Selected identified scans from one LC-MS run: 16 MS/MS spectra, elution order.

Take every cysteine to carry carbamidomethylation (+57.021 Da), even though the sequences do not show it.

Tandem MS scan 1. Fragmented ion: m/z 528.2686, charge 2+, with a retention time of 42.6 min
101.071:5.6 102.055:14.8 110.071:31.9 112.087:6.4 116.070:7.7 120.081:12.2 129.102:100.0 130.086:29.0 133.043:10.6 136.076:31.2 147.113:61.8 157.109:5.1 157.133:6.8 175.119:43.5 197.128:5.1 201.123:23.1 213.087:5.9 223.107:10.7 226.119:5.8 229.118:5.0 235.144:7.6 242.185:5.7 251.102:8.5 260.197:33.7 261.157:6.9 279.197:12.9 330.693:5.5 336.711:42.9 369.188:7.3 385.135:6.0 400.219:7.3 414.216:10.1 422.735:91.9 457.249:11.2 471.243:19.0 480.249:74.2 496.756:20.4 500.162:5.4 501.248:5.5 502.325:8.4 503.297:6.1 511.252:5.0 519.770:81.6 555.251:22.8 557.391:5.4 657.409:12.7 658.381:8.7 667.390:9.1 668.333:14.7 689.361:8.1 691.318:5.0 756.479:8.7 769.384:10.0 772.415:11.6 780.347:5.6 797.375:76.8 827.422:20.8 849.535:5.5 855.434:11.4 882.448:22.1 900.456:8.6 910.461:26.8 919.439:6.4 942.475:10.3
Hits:
#1 DLCGHGVGIK, probability 90%
Chemical formula: C44H74N14O14S; Bonds covered: 4 of 9; Organism: Bacteroides intestinalis
Fragment annotation:
ion	m/z
y1-18	129.102
y1	147.113
y2	260.197
immonium H	110.071
y1-17	130.086
a2	201.123
y8	827.422
immonium C(cam)	133.043
y8^2	414.216
y7	667.390
y2-18	242.185
b2	229.118
Further peaks fit a co-eluting peptide: RPDADLELK, 2+, precursor 528.79. Ions: b3 369.188, y4 502.325, b5 555.251, b6 668.333, b7 797.375, b8 910.461

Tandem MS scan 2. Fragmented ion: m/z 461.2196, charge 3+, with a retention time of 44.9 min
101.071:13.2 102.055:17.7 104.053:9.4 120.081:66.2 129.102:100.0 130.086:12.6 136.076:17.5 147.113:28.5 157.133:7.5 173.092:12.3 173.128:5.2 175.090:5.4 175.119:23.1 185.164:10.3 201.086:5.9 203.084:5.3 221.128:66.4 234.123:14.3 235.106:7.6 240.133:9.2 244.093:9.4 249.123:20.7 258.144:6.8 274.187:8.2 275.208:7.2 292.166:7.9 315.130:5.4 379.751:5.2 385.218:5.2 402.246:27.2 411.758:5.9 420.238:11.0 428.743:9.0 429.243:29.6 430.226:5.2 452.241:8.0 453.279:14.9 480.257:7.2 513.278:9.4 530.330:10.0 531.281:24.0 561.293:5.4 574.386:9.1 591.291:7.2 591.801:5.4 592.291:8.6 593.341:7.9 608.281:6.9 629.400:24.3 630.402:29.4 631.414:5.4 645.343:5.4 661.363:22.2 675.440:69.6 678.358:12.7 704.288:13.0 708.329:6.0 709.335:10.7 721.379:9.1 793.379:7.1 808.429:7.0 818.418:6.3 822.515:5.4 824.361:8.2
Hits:
#1 AEKEMDFEQVR, probability 99%
Chemical formula: C58H92N16O21S; Bonds covered: 7 of 10
Fragment annotation:
ion	m/z
immonium F	120.081
y3	402.246
y4	531.281
y1	175.119
immonium E	102.055
immonium Q	101.071
b6	704.288
y5	678.358
a2	173.092
immonium M	104.053
y4-18	513.278
y2	274.187
y9^2	591.291
y6	793.379
b2	201.086
y3-17	385.218

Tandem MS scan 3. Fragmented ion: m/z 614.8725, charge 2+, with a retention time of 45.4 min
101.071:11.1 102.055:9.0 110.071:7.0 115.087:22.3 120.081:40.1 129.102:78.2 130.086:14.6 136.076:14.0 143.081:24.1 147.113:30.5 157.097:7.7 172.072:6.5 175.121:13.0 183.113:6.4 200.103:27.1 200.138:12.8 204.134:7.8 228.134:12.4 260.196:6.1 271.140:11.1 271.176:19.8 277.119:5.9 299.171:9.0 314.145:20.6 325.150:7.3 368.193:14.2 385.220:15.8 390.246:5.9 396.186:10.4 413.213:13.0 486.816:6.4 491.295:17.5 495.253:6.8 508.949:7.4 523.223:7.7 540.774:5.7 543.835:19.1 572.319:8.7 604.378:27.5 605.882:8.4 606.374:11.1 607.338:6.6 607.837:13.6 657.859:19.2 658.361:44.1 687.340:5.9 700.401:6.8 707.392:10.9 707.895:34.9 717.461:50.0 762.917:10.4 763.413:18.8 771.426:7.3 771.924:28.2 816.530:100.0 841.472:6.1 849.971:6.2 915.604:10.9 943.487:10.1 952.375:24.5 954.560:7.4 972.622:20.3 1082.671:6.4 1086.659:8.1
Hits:
#1 AANGVVILTSKR, probability 99%
Chemical formula: C53H97N17O16; Bonds covered: 9 of 11
Fragment annotation:
ion	m/z
y7	816.530
y6	717.461
y5	604.378
b2	143.081
a2	115.087
b4	314.145
y9	972.622
y10^2	543.835
y4	491.295
a5	385.220
b5	413.213
y1	175.121
internal NGV	271.140
y8	915.604
b5-17	396.186
y10	1086.659
b6-17	495.253
y9^2	486.816
y3	390.246

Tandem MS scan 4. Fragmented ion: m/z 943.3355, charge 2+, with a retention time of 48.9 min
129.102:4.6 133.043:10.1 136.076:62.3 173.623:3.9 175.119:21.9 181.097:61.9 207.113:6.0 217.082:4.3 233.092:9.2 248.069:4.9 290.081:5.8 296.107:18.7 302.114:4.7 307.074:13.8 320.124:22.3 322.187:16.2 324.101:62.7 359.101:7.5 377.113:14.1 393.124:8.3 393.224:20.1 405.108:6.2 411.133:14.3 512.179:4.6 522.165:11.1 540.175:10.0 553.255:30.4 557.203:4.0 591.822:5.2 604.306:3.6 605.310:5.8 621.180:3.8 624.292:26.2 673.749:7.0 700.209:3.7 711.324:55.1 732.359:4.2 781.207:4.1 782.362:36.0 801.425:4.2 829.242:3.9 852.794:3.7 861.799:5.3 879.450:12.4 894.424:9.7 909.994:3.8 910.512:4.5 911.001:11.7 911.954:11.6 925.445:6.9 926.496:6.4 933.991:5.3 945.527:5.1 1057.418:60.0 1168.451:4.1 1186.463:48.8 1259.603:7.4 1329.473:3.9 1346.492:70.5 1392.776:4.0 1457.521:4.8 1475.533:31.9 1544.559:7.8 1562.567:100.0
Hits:
#1 YCSECEDCASACAFR, probability 99%
Chemical formula: C73H108N22O29S4; Bonds covered: 13 of 14
Fragment annotation:
ion	m/z
y13	1562.567
y11	1346.492
b2	324.101
immonium Y	136.076
y9	1057.418
y6	711.324
y10	1186.463
y7	782.362
y12	1475.533
y4	553.255
y5	624.292
y1	175.119
y3	393.224
a2	296.107
y2	322.187
b3	411.133
internal CSE	377.113
b4-18	522.165
immonium C(cam)	133.043
b4	540.175
b3-18	393.124
y13-18	1544.559
internal CSE-18	359.101
y11^2	673.749
internal CED	405.108
internal EC	290.081
y14^2	861.799
internal CS	248.069
y12-18	1457.521
a4	512.179
internal SE	217.082
y10-18	1168.451
b6	829.242
y11-17	1329.473
y14-18^2	852.794
b5	700.209

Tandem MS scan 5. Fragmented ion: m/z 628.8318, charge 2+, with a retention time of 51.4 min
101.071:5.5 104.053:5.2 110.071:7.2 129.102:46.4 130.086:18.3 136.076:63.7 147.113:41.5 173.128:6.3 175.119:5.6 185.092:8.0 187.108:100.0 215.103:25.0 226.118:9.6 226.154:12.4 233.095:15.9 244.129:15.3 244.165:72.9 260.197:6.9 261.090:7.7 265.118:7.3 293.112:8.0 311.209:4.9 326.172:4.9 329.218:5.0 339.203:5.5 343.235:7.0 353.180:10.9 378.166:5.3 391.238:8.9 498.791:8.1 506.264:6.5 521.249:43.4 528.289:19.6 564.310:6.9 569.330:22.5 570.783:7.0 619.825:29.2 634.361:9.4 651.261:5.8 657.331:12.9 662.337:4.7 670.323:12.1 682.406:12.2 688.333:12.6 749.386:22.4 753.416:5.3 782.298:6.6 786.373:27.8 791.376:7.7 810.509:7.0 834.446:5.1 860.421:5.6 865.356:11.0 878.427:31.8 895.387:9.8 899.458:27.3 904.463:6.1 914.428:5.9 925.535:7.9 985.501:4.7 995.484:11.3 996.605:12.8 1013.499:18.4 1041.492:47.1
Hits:
#1 EMADKLPEVPK, probability 99%
Chemical formula: C55H93N13O18S; Bonds covered: 8 of 10
Fragment annotation:
ion	m/z
y2	244.165
y1-18	129.102
y1	147.113
p-18^2	619.825
y5	569.330
b9	1013.499
y1-17	130.086
a2	233.095
b6	688.333
y2-18	226.154
b6-18	670.323
b9-18	995.484
y9^2	498.791
y8	925.535
b2	261.090
y7	810.509
y3	343.235
y10^2	564.310
b8	914.428
immonium M	104.053
internal PEV	326.172
a9	985.501
Further peaks fit a co-eluting peptide: VGSILEEPQQR, 2+, precursor 628.34. Ions: y1 175.119, b3 244.129, y4 528.289, y5 657.331, y6 786.373, y7 899.458

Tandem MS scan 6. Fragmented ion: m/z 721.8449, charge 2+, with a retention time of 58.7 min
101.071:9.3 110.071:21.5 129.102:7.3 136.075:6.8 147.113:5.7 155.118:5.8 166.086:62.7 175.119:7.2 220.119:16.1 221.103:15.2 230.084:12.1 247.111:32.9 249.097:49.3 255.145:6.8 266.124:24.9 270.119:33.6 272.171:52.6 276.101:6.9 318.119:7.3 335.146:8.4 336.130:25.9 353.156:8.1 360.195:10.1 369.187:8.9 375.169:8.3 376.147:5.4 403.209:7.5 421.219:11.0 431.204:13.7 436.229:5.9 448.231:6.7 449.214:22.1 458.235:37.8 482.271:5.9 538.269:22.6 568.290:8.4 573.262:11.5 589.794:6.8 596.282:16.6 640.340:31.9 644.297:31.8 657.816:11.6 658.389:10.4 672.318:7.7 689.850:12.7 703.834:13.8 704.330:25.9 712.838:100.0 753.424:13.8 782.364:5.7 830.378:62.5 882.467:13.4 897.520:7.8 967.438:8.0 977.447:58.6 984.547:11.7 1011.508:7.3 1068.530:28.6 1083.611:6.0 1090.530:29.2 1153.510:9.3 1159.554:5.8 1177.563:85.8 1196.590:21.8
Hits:
#1 QHSLFWADGEPR, probability 99%
Chemical formula: C65H91N19O19; Bonds covered: 10 of 11; Organism: Bacteroides intestinalis
Fragment annotation:
ion	m/z
p-18^2	712.838
y10	1177.563
y7	830.378
y8	977.447
y2	272.171
b2-17	249.097
y4	458.235
y6	644.297
y9	1090.530
b3-17	336.130
b2	266.124
b4-17	449.214
immonium H	110.071
b5-17	596.282
y11^2	657.816
y5	573.262
b10-18	1153.510
a1	101.071
b3-18	335.146
b3	353.156
b8-18	967.438
y1	175.119
y2-17	255.145
b4-18	448.231
y10-18	1159.554
b6-17	782.364
Further peaks fit a co-eluting peptide: VM[+15.9949]QGEEIGTLVHN, 2+, precursor 721.85. Ions: b2 247.111, y2 270.119, y3 369.187, b3 375.169, y4 482.271, y6 640.340, y7 753.424, y8 882.467, y9 1011.508, y10 1068.530, y11 1196.590

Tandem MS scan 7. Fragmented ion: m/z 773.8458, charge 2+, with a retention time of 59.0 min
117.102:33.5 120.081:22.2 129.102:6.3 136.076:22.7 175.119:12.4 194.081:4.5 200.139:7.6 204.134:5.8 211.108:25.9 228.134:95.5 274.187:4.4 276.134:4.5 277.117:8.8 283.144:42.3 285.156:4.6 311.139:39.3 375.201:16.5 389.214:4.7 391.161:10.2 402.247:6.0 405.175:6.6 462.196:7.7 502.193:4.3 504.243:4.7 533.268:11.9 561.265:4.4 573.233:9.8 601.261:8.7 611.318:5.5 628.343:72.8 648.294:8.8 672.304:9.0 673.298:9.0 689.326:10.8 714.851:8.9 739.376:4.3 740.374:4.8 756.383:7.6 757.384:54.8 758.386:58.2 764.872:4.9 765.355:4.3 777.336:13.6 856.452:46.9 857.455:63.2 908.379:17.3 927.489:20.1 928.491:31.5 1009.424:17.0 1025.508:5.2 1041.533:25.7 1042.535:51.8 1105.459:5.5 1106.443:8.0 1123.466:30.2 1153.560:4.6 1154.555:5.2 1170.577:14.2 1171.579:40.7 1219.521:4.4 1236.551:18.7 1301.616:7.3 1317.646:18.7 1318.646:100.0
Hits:
#1 YFINTMEDGSGQGK, probability 99%
Chemical formula: C66H99N17O24S; Bonds covered: 9 of 13
Fragment annotation:
ion	m/z
a2	283.144
b2	311.139
y11	1123.466
immonium Y	136.076
immonium F	120.081
y12	1236.551
y9	908.379
y10	1009.424
y8	777.336
y6	533.268
y7	648.294
y11-17	1106.443
y1-18	129.102
y2	204.134
y11-18	1105.459
y4	389.214
y12-17	1219.521
Further peaks fit a co-eluting peptide: VQFENAVEPEQVR, 2+, precursor 772.89. Ions: y1 175.119, b2 228.134, y2 274.187, b3 375.201, y3 402.247, b4 504.243, y5 628.343, b6 689.326, y6 757.384, y7 856.452, y8 927.489, y9 1041.533, y10 1170.577, y11 1317.646

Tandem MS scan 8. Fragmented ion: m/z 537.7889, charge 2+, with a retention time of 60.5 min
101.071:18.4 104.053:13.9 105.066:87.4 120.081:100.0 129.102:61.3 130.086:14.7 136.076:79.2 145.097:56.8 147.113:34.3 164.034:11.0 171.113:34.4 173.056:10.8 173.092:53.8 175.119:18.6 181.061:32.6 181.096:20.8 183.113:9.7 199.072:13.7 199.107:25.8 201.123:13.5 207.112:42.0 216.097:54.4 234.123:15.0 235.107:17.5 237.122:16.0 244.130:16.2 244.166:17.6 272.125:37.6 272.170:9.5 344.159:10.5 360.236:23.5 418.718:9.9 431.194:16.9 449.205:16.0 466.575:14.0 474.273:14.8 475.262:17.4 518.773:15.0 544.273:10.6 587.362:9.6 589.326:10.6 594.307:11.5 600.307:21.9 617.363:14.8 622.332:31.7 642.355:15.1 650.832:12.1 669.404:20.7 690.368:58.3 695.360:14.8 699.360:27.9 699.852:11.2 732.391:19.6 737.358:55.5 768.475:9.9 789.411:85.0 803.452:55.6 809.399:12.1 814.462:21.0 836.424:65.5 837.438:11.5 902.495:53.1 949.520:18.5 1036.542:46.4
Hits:
#1 TALGDELISR, probability 85%
Chemical formula: C45H79N13O17; Bonds covered: 5 of 9
Fragment annotation:
ion	m/z
y7	789.411
a2	145.097
b2	173.092
y8	902.495
y6	732.391
y1	175.119
y5	617.363
Further peaks fit a co-eluting peptide: SQPTYSIVDFDKGR, 3+, precursor 538.27. Ions: b2 216.097, y3 360.236, y4 475.262, y5 622.332, y6 737.358, y7 836.424, y9 1036.542

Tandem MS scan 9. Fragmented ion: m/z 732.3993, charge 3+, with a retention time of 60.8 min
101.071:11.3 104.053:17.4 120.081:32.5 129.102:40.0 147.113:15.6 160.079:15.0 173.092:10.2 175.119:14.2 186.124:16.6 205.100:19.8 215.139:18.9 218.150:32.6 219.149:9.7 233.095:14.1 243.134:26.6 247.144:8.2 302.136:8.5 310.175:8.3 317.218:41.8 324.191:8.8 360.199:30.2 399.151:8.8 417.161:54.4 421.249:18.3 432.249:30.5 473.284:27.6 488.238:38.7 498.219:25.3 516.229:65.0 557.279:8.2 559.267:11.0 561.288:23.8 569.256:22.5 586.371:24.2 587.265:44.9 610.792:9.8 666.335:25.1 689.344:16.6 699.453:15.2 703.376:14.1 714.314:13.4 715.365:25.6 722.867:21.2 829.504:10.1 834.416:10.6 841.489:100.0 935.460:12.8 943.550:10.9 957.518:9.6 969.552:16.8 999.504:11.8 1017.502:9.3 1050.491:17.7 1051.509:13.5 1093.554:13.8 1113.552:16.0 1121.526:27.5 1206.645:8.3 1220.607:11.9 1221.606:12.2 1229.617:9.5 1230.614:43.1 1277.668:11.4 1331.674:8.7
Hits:
#1 KVVVDAGDSQNLQPGQIVTAR, probability 90%
Chemical formula: C93H159N29O32; Bonds covered: 5 of 20; Organism: Bacteroides intestinalis
Fragment annotation:
ion	m/z
y8	841.489
y8^2	421.249
y9	969.552
b11	1113.552
y1	175.119
b10	999.504
immonium Q	101.071
b11^2	557.279

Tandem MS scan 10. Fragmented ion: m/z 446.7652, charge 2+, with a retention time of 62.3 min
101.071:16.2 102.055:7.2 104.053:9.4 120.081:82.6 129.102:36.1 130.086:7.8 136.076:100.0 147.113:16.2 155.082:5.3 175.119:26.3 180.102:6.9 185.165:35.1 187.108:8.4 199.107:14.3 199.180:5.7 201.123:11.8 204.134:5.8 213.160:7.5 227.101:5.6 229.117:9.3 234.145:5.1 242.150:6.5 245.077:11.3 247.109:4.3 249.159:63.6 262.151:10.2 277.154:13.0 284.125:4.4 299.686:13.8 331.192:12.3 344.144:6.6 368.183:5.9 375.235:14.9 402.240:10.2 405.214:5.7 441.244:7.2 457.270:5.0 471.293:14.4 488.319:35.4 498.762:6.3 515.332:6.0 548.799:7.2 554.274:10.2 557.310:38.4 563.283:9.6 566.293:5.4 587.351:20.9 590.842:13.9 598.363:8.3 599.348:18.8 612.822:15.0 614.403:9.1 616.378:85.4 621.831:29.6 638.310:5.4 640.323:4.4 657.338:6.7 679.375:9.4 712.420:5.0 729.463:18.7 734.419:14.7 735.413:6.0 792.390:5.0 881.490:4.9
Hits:
#1 YLQLLSR, probability 99%
Chemical formula: C41H69N11O11; Bonds covered: 6 of 6
Fragment annotation:
ion	m/z
immonium Y	136.076
y5	616.378
a2	249.159
y4	488.319
y1	175.119
y5-17	599.348
y6	729.463
immonium Q	101.071
y3	375.235
y4-17	471.293
y5-18^2	299.686
b2	277.154
internal LS	201.123
y2	262.151
y5-18	598.363
internal LQ	242.150
b3	405.214

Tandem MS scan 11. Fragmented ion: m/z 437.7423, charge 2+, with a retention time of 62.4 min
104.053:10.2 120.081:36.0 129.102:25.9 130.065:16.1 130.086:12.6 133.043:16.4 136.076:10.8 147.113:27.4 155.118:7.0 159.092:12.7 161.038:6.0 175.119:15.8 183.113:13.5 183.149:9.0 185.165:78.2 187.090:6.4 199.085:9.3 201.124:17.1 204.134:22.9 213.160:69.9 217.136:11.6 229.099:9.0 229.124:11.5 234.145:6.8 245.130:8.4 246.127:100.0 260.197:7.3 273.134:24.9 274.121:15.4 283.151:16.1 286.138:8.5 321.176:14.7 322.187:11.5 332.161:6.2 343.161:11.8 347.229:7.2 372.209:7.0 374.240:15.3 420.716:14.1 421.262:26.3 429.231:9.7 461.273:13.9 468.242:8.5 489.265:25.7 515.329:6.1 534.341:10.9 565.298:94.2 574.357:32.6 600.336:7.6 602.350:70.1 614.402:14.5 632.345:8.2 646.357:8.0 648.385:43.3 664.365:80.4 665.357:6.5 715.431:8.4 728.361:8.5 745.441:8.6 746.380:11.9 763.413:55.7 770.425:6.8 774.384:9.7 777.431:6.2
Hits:
#1 NWLNSLK, probability 90%
Chemical formula: C40H63N11O11; Bonds covered: 5 of 6
Fragment annotation:
ion	m/z
y5	574.357
y1	147.113
y1-18	129.102
a2	273.134
y4	461.273
immonium W	159.092
y1-17	130.086
p-17^2	429.231
y2	260.197
y3	347.229
y6-17^2	372.209

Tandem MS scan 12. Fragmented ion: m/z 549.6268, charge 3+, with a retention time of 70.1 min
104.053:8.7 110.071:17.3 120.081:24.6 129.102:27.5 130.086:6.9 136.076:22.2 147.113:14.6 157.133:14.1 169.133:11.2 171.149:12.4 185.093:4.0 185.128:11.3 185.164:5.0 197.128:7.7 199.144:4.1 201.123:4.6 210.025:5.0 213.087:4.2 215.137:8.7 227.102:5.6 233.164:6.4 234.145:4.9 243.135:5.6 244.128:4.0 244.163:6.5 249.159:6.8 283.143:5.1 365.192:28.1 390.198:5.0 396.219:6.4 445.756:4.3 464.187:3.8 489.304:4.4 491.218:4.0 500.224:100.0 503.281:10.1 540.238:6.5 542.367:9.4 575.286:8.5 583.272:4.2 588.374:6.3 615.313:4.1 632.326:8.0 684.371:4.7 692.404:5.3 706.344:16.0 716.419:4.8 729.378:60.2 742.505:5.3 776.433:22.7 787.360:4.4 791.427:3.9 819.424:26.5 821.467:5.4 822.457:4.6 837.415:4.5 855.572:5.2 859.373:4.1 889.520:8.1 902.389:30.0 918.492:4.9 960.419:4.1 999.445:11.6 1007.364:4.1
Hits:
#1 LADYKDIVPELNEK, probability 99%
Chemical formula: C74H119N17O25; Bonds covered: 8 of 13; Organism: Bacteroides intestinalis
Fragment annotation:
ion	m/z
y6	729.378
y6^2	365.192
y1-18	129.102
b7	819.424
immonium Y	136.076
b6	706.344
y1	147.113
a2	157.133
b2	185.128
y4	503.281
y5	632.326
y1-17	130.086
y3	390.198
b8	918.492
internal PELNE	583.272
a7	791.427

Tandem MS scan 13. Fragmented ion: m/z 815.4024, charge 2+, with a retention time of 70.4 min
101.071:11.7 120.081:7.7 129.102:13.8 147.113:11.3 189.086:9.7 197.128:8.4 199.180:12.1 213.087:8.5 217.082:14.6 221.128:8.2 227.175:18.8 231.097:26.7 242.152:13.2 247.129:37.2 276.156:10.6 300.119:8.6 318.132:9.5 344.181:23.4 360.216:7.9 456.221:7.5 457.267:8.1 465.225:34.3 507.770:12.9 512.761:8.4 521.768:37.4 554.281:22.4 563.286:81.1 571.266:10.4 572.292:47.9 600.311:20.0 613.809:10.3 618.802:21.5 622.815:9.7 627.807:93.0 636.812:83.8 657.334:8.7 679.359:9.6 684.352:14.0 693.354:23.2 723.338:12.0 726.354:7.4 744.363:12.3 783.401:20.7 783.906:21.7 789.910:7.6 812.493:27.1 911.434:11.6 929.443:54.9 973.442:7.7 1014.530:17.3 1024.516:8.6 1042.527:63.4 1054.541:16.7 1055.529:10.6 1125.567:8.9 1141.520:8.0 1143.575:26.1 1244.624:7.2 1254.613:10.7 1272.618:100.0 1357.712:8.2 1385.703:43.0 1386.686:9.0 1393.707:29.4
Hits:
#1 IAMDLLHQGM[+15.9949]IDEK, probability 90%
Chemical formula: C69H116N18O23S2; Bonds covered: 5 of 13
Fragment annotation:
ion	m/z
p-64^2 iso1	783.906
p-64^2	783.401
y10^2	600.311
y1-18	129.102
y12^2	723.338
immonium Q	101.071
y1	147.113
y2	276.156
y8	973.442

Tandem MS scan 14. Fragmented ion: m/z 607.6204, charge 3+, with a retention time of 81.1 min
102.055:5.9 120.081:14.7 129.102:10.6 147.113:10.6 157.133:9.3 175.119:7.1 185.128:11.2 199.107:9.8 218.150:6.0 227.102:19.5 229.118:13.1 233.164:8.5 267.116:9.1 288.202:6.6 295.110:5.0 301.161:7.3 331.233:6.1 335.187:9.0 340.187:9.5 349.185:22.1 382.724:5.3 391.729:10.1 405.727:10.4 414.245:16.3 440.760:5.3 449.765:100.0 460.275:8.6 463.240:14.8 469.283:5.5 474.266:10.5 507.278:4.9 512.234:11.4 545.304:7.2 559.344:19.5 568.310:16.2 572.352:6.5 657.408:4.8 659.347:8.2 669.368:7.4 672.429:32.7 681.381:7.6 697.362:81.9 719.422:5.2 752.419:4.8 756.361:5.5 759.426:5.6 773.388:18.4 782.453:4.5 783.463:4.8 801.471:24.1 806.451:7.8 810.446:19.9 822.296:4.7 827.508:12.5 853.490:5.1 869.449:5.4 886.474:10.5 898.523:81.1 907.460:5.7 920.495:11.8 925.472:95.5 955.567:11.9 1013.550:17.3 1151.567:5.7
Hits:
#1 FDDNACVLLNNAGEIR, probability 90%
Chemical formula: C76H121N23O27S; Bonds covered: 7 of 15
Fragment annotation:
ion	m/z
y7	773.388
immonium F	120.081
y4	474.266
y8	886.474
y6	659.347
y5	545.304
y1	175.119
y2	288.202
immonium E	102.055
y7-17	756.361
y8-17	869.449
Further peaks fit a co-eluting peptide: SGRLPGELDPEIVELAK, 3+, precursor 608.33. Ions: y1 147.113, y2 218.150, b3 301.161, y3 331.233, b4 414.245, y4 460.275, y5 559.344, y6 672.429, b7 697.362, y7 801.471, b8 810.446, y8 898.523, b9 925.472, y9 1013.550, b11 1151.567

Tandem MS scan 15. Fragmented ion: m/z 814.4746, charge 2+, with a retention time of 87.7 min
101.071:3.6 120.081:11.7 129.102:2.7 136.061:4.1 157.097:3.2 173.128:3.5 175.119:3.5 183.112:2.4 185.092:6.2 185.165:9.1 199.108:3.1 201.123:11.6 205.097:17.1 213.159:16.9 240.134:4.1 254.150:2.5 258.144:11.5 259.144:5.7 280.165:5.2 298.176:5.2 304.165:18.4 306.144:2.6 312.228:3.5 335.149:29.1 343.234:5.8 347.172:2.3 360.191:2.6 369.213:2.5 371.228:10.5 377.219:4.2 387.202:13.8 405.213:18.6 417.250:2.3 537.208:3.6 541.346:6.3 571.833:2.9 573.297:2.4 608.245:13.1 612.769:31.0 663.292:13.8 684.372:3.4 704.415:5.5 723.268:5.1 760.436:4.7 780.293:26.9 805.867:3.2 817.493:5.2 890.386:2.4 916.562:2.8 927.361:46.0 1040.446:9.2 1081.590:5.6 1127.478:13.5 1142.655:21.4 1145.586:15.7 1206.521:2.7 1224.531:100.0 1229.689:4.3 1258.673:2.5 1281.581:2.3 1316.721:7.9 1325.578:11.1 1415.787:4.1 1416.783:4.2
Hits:
#1 IVVSSPEVLYPVAVR, probability 90%
Chemical formula: C76H126N18O21; Bonds covered: 9 of 14
Fragment annotation:
ion	m/z
y10	1142.655
b2	213.159
a2	185.165
y12	1316.721
y5	541.346
y6	704.415
y7	817.493
y11	1229.689
y13 iso1	1416.783
y13	1415.787
b3	312.228
y1	175.119
y10^2	571.833
y8	916.562
Further peaks fit a co-eluting peptide: FGVTPSIFGDASDCR, 2+, precursor 814.87. Ions: b2 205.097, b3 304.165, y2 335.149, b4 405.213, y4 537.208, y5 608.245, y6 723.268, y7 780.293, y8 927.361, y9 1040.446, y10 1127.478, y11 1224.531, y12 1325.578

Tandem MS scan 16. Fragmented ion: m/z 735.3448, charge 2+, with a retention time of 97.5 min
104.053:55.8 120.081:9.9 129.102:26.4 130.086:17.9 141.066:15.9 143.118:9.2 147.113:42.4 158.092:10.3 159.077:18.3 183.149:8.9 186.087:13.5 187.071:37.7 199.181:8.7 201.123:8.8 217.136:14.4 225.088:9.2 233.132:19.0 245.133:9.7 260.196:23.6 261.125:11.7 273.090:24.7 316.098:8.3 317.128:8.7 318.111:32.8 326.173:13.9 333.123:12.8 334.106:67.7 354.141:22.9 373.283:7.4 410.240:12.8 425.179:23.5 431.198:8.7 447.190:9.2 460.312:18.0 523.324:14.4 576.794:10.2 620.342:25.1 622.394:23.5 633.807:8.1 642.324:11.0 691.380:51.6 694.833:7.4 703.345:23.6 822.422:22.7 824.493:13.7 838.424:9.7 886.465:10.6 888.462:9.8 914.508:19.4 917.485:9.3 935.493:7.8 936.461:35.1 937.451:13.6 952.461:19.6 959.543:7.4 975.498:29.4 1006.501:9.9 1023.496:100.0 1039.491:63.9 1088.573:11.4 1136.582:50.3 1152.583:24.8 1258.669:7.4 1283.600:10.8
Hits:
#1 DAM[+15.9949]LSNMACSLIK, probability 98%
Chemical formula: C59H104N16O21S3; Bonds covered: 11 of 12; Organism: Parabacteroides distasonis
Fragment annotation:
ion	m/z
y9	1023.496
b3	334.106
immonium M	104.053
y6	691.380
y10	1136.582
y1	147.113
b2	187.071
y8	936.461
y1-18	129.102
y5	620.342
p-64^2	703.345
y2	260.196
y7	822.422
internal M[+15.9949]L-28	233.132
a2	159.077
y4	460.312
y1-17	130.086
internal SNM	333.123
internal M[+15.9949]L	261.125
b4	447.190
internal LS	201.123
internal NMA	317.128
b3-18	316.098
y3	373.283

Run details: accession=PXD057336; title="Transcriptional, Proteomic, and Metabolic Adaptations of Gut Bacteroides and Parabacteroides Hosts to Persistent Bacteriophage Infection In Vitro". The protease here was trypsin. Measured on Orbitrap Exploris 480 (HCD).